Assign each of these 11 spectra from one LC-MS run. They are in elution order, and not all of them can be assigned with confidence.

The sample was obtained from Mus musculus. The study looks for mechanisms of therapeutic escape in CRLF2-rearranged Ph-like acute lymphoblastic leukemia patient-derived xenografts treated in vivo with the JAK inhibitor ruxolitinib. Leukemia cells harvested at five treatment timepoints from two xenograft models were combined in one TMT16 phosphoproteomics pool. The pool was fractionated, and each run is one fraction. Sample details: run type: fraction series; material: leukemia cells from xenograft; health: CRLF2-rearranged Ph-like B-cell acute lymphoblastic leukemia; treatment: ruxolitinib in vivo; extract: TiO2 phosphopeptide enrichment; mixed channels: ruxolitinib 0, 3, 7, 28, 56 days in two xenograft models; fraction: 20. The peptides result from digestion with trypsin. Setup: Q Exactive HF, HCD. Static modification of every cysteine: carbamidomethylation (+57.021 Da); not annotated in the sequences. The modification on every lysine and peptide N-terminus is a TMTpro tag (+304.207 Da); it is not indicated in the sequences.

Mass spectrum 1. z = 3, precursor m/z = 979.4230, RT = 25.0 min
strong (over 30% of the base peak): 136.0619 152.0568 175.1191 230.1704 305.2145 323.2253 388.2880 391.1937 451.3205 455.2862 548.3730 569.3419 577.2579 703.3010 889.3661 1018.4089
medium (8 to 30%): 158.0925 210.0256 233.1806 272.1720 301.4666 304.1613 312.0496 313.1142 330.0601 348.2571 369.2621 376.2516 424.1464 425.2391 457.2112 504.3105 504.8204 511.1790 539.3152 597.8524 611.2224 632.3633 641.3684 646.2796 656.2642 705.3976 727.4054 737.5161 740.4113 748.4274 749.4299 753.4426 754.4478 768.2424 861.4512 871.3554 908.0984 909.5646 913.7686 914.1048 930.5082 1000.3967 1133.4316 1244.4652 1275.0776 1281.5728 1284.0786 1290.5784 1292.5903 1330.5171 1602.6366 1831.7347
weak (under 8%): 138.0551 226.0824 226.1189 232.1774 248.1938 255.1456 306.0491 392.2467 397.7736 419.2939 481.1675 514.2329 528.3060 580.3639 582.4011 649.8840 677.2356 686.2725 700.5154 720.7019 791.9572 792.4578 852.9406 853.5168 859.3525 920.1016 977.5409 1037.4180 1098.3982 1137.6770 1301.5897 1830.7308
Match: KGDVEGSQS[+79.9663]QDEGEGS[+79.9663]GESER selected as M+1
Reliability: 0.95
PTMs: phosphorylation on S9 and phosphorylation on S16; Elemental formula: C98[13C]14H183N29[15N]4O54P2; Monoisotopic mass: 2934.2414 Da; Bonds covered: 12 of 20; Neutral mass: 2935.247 Da (M+1 peak); Order not shown by the fragments: S9-S16, G17-E18
Peak identities: 158.0925 [y1-NH3]; 175.1191 [y1]; 304.1613 [y2]; 305.2145 [intact tag]; 369.2621 [b1²⁺]; 391.1937 [y3]; 397.7736 [b2²⁺]; 455.2862 [b3²⁺]; 504.8204 [b4²⁺]; 569.3419 [b5²⁺]; 577.2579 [y5]; 597.8524 [b6²⁺]; 632.3633 [b7-H2O²⁺]; 641.3684 [b7²⁺]; 646.2796 [y6-H3PO4]; 703.3010 [y7-H3PO4]; 705.3976 [b8²⁺]; 737.5161 [b1]; 861.4512 [b11-H3PO4²⁺]; 889.3661 [y9-H3PO4]; 909.5646 [b3]; 1018.4089 [y10-H3PO4]; 1133.4316 [y11-H3PO4]; 1137.6770 [b5]

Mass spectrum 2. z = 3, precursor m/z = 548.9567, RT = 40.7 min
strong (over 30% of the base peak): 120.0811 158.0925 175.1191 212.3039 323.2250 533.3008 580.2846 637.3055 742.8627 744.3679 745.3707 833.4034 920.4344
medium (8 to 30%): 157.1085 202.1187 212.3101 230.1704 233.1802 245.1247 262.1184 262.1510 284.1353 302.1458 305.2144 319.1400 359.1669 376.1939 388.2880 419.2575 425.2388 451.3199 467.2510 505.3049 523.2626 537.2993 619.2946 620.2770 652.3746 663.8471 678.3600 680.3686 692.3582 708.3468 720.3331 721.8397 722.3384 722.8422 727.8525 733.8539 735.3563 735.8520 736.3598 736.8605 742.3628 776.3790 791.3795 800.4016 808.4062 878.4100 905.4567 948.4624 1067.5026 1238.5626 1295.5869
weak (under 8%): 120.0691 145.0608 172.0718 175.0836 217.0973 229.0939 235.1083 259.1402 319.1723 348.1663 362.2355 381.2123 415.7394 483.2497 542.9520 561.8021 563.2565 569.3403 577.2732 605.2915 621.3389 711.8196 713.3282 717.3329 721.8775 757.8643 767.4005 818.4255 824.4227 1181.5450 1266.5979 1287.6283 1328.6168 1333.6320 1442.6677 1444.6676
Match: GGNFSGR[+28.0313]GGFGGSR
Reliability: 0.85
PTMs: dimethylation on R7; Elemental formula: C64[13C]7H110N22[15N]2O21; Monoisotopic mass: 1643.8453 Da; Precursor mass error: +1.8 ppm; Bonds covered: 13 of 13; Neutral mass: 1643.848 Da; Order not shown by the fragments: none
Peak identities: 120.0811 [imm F]; 157.1085 [y1-H2O]; 158.0925 [y1-NH3]; 175.1191 [y1]; 245.1247 [y2-NH3]; 262.1184 [internal GGF]; 262.1510 [y2]; 302.1458 [y3-NH3]; 305.2144 [intact tag]; 319.1400 [internal GNF]; 319.1723 [y3]; 359.1669 [y4-NH3]; 362.2355 [b1]; 376.1939 [y4]; 419.2575 [b2]; 483.2497 [y10²⁺]; 505.3049 [a3]; 523.2626 [y5]; 533.3008 [b3]; 542.9520 [precursor-H2O³⁺]; 561.8021 [b9²⁺]; 563.2565 [y6-NH3]; 580.2846 [y6]; 605.2915 [y12-NH3²⁺]; 619.2946 [y7-H2O]; 620.2770 [y7-NH3]; 637.3055 [y7]; 652.3746 [a4]; 663.8471 [b11²⁺]; 680.3686 [b4]; 692.3582 [b12²⁺]; 767.4005 [b5]; 824.4227 [b6]; 948.4624 [y10-NH3]; 1266.5979 [y13-NH3]

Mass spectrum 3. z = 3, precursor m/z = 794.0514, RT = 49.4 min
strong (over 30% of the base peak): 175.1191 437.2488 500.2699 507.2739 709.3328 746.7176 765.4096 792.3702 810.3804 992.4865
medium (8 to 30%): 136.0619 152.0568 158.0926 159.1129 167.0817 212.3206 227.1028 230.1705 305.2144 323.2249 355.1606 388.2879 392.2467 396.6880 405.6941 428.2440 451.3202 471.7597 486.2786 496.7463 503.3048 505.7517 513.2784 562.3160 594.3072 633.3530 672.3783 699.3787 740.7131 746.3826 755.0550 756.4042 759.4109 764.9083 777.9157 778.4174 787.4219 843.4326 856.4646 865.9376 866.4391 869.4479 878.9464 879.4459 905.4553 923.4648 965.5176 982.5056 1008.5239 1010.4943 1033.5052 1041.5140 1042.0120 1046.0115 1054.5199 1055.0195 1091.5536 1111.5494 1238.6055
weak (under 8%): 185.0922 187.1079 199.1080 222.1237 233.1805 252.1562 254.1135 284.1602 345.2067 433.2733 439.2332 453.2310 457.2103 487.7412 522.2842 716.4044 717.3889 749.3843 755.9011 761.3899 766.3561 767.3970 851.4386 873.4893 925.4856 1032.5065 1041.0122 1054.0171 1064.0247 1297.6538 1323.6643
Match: SDSDTLSVETS[+79.9663]PSSVATRR selected as M+1
Reliability: 0.98
PTMs: phosphorylation on S11; Elemental formula: C87[13C]7H161N26[15N]2O41P; Monoisotopic mass: 2378.1287 Da; Bonds covered: 12 of 18; Neutral mass: 2379.132 Da (M+1 peak); Order not shown by the fragments: V8-E9, T10-S11, P12-S13, S14-V15, A16-R18
Peak identities: 158.0926 [y1-NH3]; 159.1129 [internal SV-CO]; 167.0817 [internal PS-H2O]; 175.1191 [y1]; 185.0922 [internal PS]; 187.1079 [internal SV]; 252.1562 [y4²⁺]; 305.2144 [intact tag]; 345.2067 [y6²⁺]; 392.2467 [b1]; 428.2440 [y8-H2O²⁺]; 437.2488 [y8²⁺]; 471.7597 [y9-H3PO4²⁺]; 486.2786 [y4-NH3]; 503.3048 [y4]; 507.2739 [b2]; 522.2842 [y10-H3PO4²⁺]; 594.3072 [b3]; 672.3783 [y6-NH3]; 709.3328 [b4]; 759.4109 [y7-NH3]; 792.3702 [b5-H2O]; 810.3804 [b5]; 856.4646 [y8-NH3]; 873.4893 [y8]; 905.4553 [b6-H2O]; 923.4648 [b6]; 982.5056 [a7]; 992.4865 [b7-H2O]; 1010.4943 [b7]; 1091.5536 [b8-H2O]; 1238.6055 [b9]

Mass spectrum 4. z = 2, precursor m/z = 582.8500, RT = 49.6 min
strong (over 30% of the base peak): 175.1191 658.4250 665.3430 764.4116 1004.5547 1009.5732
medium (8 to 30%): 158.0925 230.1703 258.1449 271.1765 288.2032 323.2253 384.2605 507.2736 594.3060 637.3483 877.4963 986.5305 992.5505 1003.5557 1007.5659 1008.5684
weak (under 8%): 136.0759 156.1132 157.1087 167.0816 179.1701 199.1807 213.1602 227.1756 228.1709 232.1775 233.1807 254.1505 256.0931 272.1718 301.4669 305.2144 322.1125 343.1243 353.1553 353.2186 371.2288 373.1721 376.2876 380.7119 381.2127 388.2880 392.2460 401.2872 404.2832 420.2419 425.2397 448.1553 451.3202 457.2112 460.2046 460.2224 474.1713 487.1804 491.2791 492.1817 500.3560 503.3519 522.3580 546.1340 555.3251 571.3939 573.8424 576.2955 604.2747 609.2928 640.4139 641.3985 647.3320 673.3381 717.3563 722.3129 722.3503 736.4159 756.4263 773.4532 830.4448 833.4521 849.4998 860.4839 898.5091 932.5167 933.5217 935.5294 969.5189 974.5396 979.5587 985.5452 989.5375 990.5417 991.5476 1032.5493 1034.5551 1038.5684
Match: SDSAVLLR
Reliability: 0.99
PTMs: only the fixed ones; Elemental formula: C44[13C]7H90N12[15N]2O16; Monoisotopic mass: 1163.6835 Da; Precursor mass error: +1.7 ppm; Bonds covered: 7 of 7; Neutral mass: 1163.685 Da; Peptide ends: one end was not made by the enzyme; Order not shown by the fragments: none
Peak identities: 157.1087 [y1-H2O]; 158.0925 [y1-NH3]; 175.1191 [y1]; 199.1807 [internal LL-CO]; 213.1602 [internal VL]; 227.1756 [internal LL]; 258.1449 [internal SAV]; 271.1765 [y2-NH3]; 288.2032 [y2]; 305.2144 [intact tag]; 371.2288 [internal SAVL]; 373.1721 [internal DSAV]; 384.2605 [y3-NH3]; 392.2460 [b1]; 401.2872 [y3]; 500.3560 [y4]; 507.2736 [b2]; 571.3939 [y5]; 573.8424 [precursor-H2O²⁺]; 576.2955 [b3-H2O]; 594.3060 [b3]; 637.3483 [a4]; 640.4139 [y6-H2O]; 641.3985 [y6-NH3]; 647.3320 [b4-H2O]; 658.4250 [y6]; 665.3430 [b4]; 736.4159 [a5]; 756.4263 [y7-NH3]; 764.4116 [b5]; 773.4532 [y7]; 849.4998 [a6]; 877.4963 [b6]

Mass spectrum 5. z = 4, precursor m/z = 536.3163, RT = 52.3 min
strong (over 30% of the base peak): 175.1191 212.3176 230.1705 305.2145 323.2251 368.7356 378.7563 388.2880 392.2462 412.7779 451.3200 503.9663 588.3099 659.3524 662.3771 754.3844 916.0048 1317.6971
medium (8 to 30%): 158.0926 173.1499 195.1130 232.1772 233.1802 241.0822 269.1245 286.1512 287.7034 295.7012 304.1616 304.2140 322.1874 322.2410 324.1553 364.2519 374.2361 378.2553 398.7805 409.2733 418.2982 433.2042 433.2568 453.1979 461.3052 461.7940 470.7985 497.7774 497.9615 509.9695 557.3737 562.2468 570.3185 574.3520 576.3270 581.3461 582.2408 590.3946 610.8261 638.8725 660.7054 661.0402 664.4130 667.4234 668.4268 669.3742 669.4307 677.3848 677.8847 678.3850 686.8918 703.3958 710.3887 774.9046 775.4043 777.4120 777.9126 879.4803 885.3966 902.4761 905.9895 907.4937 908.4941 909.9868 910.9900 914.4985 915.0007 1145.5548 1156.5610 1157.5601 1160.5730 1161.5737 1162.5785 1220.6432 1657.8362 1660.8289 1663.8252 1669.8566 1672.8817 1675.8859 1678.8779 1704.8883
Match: SKPPEEEERK selected as M+1
Reliability: 0.99
PTMs: only the fixed ones; Elemental formula: C75[13C]21H160N18[15N]6O29; Monoisotopic mass: 2140.2310 Da; Bonds covered: 8 of 9; Neutral mass: 2141.236 Da (M+1 peak); Order not shown by the fragments: P4-E5
Peak identities: 295.7012 [y2-NH3²⁺]; 304.2140 [y2²⁺]; 305.2145 [intact tag]; 324.1553 [internal PPE]; 364.2519 [a1]; 368.7356 [y3²⁺]; 392.2462 [b1]; 412.7779 [b2²⁺]; 433.2568 [y4²⁺]; 451.3200 [y1]; 453.1979 [internal PPEE]; 461.3052 [b3²⁺]; 497.7774 [y5²⁺]; 574.3520 [b5²⁺]; 582.2408 [internal PPEEE]; 590.3946 [y2-NH3]; 610.8261 [y7²⁺]; 638.8725 [b6²⁺]; 659.3524 [y8²⁺]; 703.3958 [b7²⁺]; 1220.6432 [y7]; 1317.6971 [y8]

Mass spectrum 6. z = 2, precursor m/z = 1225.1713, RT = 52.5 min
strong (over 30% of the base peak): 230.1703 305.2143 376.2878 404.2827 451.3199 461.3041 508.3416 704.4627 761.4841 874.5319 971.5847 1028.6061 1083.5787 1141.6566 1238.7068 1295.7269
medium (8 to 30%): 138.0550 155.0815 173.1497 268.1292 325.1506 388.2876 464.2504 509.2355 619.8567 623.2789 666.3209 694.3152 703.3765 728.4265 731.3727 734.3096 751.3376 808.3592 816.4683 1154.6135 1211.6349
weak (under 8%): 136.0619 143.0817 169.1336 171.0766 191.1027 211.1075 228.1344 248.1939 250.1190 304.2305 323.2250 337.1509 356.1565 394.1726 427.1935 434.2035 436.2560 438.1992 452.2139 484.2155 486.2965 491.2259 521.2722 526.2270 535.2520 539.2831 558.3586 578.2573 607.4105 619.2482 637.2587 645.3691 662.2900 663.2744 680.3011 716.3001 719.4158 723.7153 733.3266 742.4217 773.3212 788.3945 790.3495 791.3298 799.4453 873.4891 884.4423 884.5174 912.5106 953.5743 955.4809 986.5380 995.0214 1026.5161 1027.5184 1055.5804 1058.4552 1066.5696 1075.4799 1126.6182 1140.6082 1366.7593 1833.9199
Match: VGPP[+15.9949]GPSGNAGPP[+15.9949]GPP[+15.9949]GPVGK
Reliability: 0.70
Neutral mass: 2448.328 Da
Peak identities: 143.0817 [internal P[+15.9949]G-CO]; 155.0815 [internal GP]; 171.0766 [internal P[+15.9949]G]; 211.1075 [internal PP[+15.9949]]; 268.1292 [internal GPP[+15.9949]]; 305.2143 [intact tag]; 325.1506 [internal GPP[+15.9949]G]; 356.1565 [internal PSGN]; 376.2878 [a1]; 404.2827 [b1]; 427.1935 [internal PSGNA]; 438.1992 [internal P[+15.9949]GPP[+15.9949]G]; 451.3199 [y1]; 452.2139 [internal PP[+15.9949]GPS]; 461.3041 [b2]; 464.2504 [internal PP[+15.9949]GPV]; 484.2155 [internal PSGNAG]; 508.3416 [y2]; 509.2355 [internal PP[+15.9949]GPSG]; 521.2722 [internal PP[+15.9949]GPVG]; 526.2270 [internal P[+15.9949]GPSGN]; 535.2520 [internal PP[+15.9949]GPP[+15.9949]G]; 558.3586 [b3]; 607.4105 [y3]; 619.8567 [y10²⁺]; 704.4627 [y4]; 728.4265 [b5]; 761.4841 [y5]; 874.5319 [y6]; 884.5174 [a7]; 912.5106 [b7]; 971.5847 [y7]; 995.0214 [y19²⁺]; 1028.6061 [y8]; 1055.5804 [a9]; 1083.5787 [b9]; 1126.6182 [a10]; 1141.6566 [y9]; 1154.6135 [b10]; 1211.6349 [b11]; 1238.7068 [y10]; 1295.7269 [y11]; 1366.7593 [y12]

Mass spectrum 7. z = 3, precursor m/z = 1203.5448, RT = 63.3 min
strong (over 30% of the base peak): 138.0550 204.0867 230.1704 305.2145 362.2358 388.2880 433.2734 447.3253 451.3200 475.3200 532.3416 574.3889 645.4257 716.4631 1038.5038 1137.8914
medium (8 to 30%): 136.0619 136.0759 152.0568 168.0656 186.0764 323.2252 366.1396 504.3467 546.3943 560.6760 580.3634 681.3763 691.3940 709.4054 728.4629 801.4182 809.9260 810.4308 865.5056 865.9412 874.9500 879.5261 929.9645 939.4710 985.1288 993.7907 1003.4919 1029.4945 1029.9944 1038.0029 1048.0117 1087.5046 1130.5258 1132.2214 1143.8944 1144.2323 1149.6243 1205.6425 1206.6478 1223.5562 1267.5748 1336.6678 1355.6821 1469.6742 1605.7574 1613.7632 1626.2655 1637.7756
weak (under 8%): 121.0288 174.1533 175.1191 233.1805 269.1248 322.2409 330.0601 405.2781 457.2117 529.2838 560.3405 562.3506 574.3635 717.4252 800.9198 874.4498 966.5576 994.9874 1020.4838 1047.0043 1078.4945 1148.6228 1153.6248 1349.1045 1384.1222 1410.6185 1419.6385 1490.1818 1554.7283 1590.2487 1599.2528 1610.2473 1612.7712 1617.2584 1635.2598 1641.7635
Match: GLVAAYSGES[+79.9663]DS[+79.9663]EEEQERGGPEREEK selected as M+2
Reliability: 0.65
Alternative assignments: GLVAAYS[+79.9663]GESDS[+79.9663]EEEQERGGPEREEK selected as M+2 (0.30)
These differ only in where the modification sits.
Neutral mass: 3607.613 Da (M+2 peak)
Peak identities, assuming the first: 136.0759 [imm Y]; 305.2145 [intact tag]; 362.2358 [b1]; 447.3253 [a2]; 451.3200 [y1]; 475.3200 [b2]; 546.3943 [a3]; 562.3506 [y2-H2O]; 574.3889 [b3]; 580.3634 [y2]; 645.4257 [b4]; 681.3763 [y9²⁺]; 691.3940 [y3-H2O]; 709.4054 [y3]; 716.4631 [b5]; 800.9198 [y11-H2O²⁺]; 801.4182 [y11-NH3²⁺]; 809.9260 [y11²⁺]; 810.4308 [y11²⁺+i]; 865.5056 [y4]; 865.9412 [y12-NH3²⁺]; 874.4498 [y12²⁺]; 874.9500 [y12²⁺+i]; 879.5261 [b6]; 929.9645 [y13-H2O²⁺]; 966.5576 [b7]; 1003.4919 [y14²⁺]; 1038.0029 [y15-H3PO4²⁺]; 1038.5038 [y15-H3PO4²⁺+i]; 1148.6228 [y7]; 1149.6243 [y7+i]; 1205.6425 [y8]; 1206.6478 [y8+i]; 1336.6678 [b11-H3PO4]

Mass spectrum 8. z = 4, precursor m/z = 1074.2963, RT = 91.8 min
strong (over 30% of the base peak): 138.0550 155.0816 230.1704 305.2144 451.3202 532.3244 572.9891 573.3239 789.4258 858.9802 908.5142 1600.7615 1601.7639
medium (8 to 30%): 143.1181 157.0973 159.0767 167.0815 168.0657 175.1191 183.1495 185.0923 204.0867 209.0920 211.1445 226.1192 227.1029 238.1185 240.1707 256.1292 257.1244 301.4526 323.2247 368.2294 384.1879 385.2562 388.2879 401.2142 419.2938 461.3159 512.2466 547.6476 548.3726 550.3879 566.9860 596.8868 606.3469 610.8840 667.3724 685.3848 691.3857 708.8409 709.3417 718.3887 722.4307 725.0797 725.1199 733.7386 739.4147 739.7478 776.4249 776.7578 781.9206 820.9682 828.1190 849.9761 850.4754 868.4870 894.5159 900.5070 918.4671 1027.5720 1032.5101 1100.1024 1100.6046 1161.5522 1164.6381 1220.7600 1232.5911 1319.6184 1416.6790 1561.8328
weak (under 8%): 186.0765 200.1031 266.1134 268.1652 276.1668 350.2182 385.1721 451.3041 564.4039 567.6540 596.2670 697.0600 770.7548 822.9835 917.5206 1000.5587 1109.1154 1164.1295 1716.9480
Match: RPETKPGS[+79.9663]TGDVPSAQQPGIPSPSAENEAGEFPLR selected as M+2
Reliability: 0.90
Alternative assignments: RPETKPGST[+79.9663]GDVPSAQQPGIPSPSAENEAGEFPLR selected as M+2 (0.10)
These differ only in where the modification sits.
PTMs: phosphorylation on S8; Elemental formula: C170[13C]14H294N47[15N]4O64P; Monoisotopic mass: 4291.1407 Da; Bonds covered: 14 of 34; Neutral mass: 4293.156 Da (M+2 peak); Order not shown by the fragments: P2-K5, P6-I20, P21-S22, G30-E31, P33-L34
Peak identities, assuming the first: 175.1191 [y1]; 238.1185 [internal PSA-H2O]; 256.1292 [internal PSA]; 268.1652 [internal PGI]; 305.2144 [intact tag]; 368.2294 [y3-NH3]; 384.1879 [internal PSAQ]; 385.1721 [internal PSAE]; 385.2562 [y3]; 461.3159 [b1]; 512.2466 [internal PSAQQ]; 532.3244 [y4]; 610.8840 [b5²⁺]; 708.8409 [y13²⁺]; 709.3417 [y13²⁺+i]; 718.3887 [y6]; 722.4307 [b8-H3PO4²⁺]; 789.4258 [y7]; 858.9802 [b11-H3PO4²⁺]; 908.5142 [b12-H3PO4²⁺]; 918.4671 [y8]; 1000.5587 [b14-H3PO4²⁺]; 1032.5101 [y9]; 1100.1024 [b16-H3PO4²⁺]; 1100.6046 [b16-H3PO4²⁺+i]; 1161.5522 [y10]; 1164.1295 [b17-H3PO4²⁺]; 1164.6381 [b17-H3PO4²⁺+i]; 1220.7600 [b5]; 1232.5911 [y11]; 1319.6184 [y12]; 1416.6790 [y13]; 1600.7615 [y15]; 1601.7639 [y15+i]; 1716.9480 [b11-H3PO4]

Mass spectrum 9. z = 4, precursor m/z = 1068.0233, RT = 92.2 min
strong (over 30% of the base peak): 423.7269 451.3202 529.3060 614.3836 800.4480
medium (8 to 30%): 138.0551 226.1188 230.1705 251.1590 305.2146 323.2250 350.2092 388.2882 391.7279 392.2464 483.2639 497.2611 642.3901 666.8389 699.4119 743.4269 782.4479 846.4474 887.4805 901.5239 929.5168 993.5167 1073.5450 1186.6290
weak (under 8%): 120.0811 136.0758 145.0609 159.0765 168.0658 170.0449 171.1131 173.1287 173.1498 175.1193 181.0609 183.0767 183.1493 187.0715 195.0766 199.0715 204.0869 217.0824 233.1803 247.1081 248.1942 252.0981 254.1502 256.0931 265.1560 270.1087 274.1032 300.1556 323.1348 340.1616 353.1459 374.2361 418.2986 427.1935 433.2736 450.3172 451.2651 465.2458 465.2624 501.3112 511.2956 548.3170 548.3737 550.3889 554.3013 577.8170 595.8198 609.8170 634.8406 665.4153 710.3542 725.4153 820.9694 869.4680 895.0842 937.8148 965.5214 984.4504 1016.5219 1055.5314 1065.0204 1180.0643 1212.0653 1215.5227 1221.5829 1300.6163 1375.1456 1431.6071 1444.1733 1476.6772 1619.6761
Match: SHLGM[+15.9949]FPQNSTSEANRDTETGTEASILGESGEYK selected as M+1
Reliability: 0.98
PTMs: oxidation on M5; Elemental formula: C167[13C]14H285N45[15N]4O67S; Monoisotopic mass: 4267.0472 Da; Bonds covered: 18 of 33; Neutral mass: 4268.064 Da (M+1 peak); Order not shown by the fragments: P7-Q8, T11-E19, T20-I26
Peak identities: 120.0811 [imm F]; 136.0758 [imm Y]; 145.0609 [internal SG]; 159.0765 [internal TG]; 171.1131 [internal LG]; 187.0715 [internal GE]; 199.0715 [internal SE-H2O]; 217.0824 [internal SE]; 226.1188 [internal PQ]; 256.0931 [internal GES-H2O]; 265.1560 [b2²⁺]; 274.1032 [internal GES]; 300.1556 [internal LGE]; 305.2146 [intact tag]; 340.1616 [internal PQN]; 350.2092 [b4²⁺]; 392.2464 [b1]; 423.7269 [b5²⁺]; 427.1935 [internal PQNS]; 451.3202 [y1]; 497.2611 [b6²⁺]; 501.3112 [a2]; 511.2956 [b2-H2O]; 529.3060 [b2]; 609.8170 [b8²⁺]; 614.3836 [y2]; 642.3901 [b3]; 666.8389 [b9²⁺]; 699.4119 [b4]; 710.3542 [b10²⁺]; 725.4153 [y3-H2O]; 743.4269 [y3]; 782.4479 [b5-CH4SO]; 800.4480 [y4]; 846.4474 [b5]; 869.4680 [y5-H2O]; 887.4805 [y5]; 929.5168 [b6-CH4SO]; 965.5214 [a6]; 993.5167 [b6]; 1016.5219 [y6]; 1055.5314 [y7-H2O]; 1073.5450 [y7]; 1186.6290 [y8]; 1212.0653 [b19²⁺]; 1476.6772 [b25-NH3²⁺]

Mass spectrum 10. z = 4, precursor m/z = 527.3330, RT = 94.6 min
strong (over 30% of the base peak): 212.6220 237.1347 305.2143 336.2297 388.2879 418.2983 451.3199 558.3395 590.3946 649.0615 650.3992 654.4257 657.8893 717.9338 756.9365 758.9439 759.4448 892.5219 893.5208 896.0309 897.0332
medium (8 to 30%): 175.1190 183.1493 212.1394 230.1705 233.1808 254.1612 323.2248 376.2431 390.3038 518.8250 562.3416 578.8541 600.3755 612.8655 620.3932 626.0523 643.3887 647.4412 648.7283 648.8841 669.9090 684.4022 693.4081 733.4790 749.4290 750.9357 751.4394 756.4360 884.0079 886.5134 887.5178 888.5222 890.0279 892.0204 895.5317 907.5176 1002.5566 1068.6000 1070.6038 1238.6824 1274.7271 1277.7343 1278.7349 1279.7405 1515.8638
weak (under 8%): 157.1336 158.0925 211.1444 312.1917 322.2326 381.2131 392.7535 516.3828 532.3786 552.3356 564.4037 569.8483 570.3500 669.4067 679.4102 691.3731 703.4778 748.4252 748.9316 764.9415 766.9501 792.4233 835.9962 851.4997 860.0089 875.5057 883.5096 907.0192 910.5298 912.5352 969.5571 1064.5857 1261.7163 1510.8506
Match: LPRPLTSSASAIRK selected as M+1
Reliability: 0.99
PTMs: only the fixed ones; Elemental formula: C81[13C]14H167N23[15N]4O25; Monoisotopic mass: 2104.2978 Da; Bonds covered: 10 of 13; Neutral mass: 2105.303 Da (M+1 peak); Order not shown by the fragments: P2-R3, A9-S10, I12-R13
Peak identities: 305.2143 [intact tag]; 312.1917 [internal PLT]; 336.2297 [b3²⁺]; 376.2431 [b4-NH3²⁺]; 390.3038 [a1]; 418.2983 [b1]; 451.3199 [y1]; 518.8250 [y7²⁺]; 552.3356 [b13³⁺]; 562.3416 [y8²⁺]; 569.8483 [b8-H2O²⁺]; 570.3500 [b8-H2O²⁺+i]; 578.8541 [b8²⁺]; 590.3946 [y2-NH3]; 612.8655 [y9²⁺]; 648.8841 [b10-H2O²⁺]; 654.4257 [b3-NH3]; 657.8893 [b10²⁺]; 669.4067 [y10²⁺]; 669.9090 [y10²⁺+i]; 684.4022 [b11-H2O²⁺]; 693.4081 [b11²⁺]; 703.4778 [y3-NH3]; 717.9338 [y11²⁺]; 835.9962 [y13-NH3²⁺]

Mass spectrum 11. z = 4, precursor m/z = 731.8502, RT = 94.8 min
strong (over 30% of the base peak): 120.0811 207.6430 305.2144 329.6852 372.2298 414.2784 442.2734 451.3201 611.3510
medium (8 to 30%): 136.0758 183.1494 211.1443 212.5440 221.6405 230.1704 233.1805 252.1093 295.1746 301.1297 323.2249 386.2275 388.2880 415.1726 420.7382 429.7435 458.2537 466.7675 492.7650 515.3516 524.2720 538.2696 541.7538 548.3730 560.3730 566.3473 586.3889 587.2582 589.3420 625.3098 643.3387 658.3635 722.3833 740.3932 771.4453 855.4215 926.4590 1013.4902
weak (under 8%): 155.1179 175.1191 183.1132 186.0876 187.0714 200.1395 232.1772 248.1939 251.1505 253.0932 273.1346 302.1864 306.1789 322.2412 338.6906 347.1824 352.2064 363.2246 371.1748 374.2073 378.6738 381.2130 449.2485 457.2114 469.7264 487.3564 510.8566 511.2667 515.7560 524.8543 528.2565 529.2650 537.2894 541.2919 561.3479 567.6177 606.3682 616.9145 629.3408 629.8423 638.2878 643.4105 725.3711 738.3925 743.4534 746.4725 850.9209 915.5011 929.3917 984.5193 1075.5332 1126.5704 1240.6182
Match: HFS[+79.9663]ISGCPLYHNLSADECK selected as M+1
Reliability: 0.95
PTMs: phosphorylation on S3; Elemental formula: C112[13C]14H194N29[15N]4O40PS2; Monoisotopic mass: 2922.3691 Da; Bonds covered: 11 of 18; Neutral mass: 2923.372 Da (M+1 peak); Order not shown by the fragments: I4-C7, P8-H11, L13-S14
Peak identities: 120.0811 [imm F]; 136.0758 [imm Y]; 183.1494 [internal PL-CO]; 187.0714 [internal AD]; 211.1443 [internal PL]; 221.6405 [b1²⁺]; 252.1093 [internal HN]; 273.1346 [internal YH-CO]; 295.1746 [b2²⁺]; 301.1297 [internal YH]; 305.2144 [intact tag]; 306.1789 [y2²⁺]; 329.6852 [b3-H3PO4²⁺]; 371.1748 [internal CPL]; 374.2073 [internal PLY]; 378.6738 [b3²⁺]; 386.2275 [b4-H3PO4²⁺]; 414.2784 [a1]; 415.1726 [internal YHN]; 429.7435 [b5-H3PO4²⁺]; 442.2734 [b1]; 451.3201 [y1]; 458.2537 [b6-H3PO4²⁺]; 469.7264 [b5-H2O²⁺]; 511.2667 [internal PLYH]; 528.2565 [internal LYHN]; 529.2650 [internal LYHN+i]; 538.2696 [b7-H3PO4²⁺]; 561.3479 [a2]; 587.2582 [b7²⁺]; 589.3420 [b2]; 611.3510 [y2]; 625.3098 [internal PLYHN]; 643.3387 [b9-H3PO4²⁺]; 658.3635 [b3-H3PO4]; 722.3833 [y3-H2O]; 738.3925 [internal PLYHNL]; 740.3932 [y3]; 771.4453 [b4-H3PO4]; 855.4215 [y4]; 915.5011 [b6-H3PO4]; 926.4590 [y5]; 1075.5332 [b7-H3PO4]; 1126.5704 [y7]; 1240.6182 [y8]